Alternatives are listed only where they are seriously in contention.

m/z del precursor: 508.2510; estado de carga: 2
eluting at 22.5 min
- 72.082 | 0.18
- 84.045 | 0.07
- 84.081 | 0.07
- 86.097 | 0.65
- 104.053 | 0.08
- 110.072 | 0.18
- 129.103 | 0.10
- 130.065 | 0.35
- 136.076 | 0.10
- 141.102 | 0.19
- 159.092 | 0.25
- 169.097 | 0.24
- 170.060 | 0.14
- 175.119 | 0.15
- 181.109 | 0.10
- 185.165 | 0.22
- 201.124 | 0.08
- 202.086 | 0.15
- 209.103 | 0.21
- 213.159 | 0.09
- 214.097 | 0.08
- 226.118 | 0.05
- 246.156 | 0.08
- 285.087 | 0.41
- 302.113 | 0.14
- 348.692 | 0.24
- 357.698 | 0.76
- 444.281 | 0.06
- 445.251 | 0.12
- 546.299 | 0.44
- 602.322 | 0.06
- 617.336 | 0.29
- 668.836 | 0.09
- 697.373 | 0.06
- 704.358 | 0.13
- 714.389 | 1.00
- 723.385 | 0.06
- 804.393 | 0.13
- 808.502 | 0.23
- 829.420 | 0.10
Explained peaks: {"imm. Q-NH3": 84.045, "int(PA-CO)": 141.102, "imm. W": 159.092, "int(PA)": 169.097, "y1": 175.119, "y2": 246.156, "b2": 302.113, "y7-H2O 2+": 348.692, "y7 2+": 357.698, "y4": 445.251, "y5": 546.299, "y6": 617.336, "y7": 714.389, "y8": 829.420}
Sequence: WDPATAQAR (confidence 99%)
PTMs: none
Bonds covered: 7 of 8
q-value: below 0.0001
Source protein: Multiple monosaccharide-binding protein (Pden_2745, A1B5N5)
Position in protein: 207-215
Neutral mass: 1014.487 Da
Order not shown by the fragments: A6-Q7

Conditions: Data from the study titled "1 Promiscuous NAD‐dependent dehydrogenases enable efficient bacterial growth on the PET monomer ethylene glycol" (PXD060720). The sample was prepared from Paracoccus denitrificans SD1. Sample details: material: cells. The peptides result from digestion with trypsin. MS/MS on Orbitrap Exploris 480, fragmentation by HCD.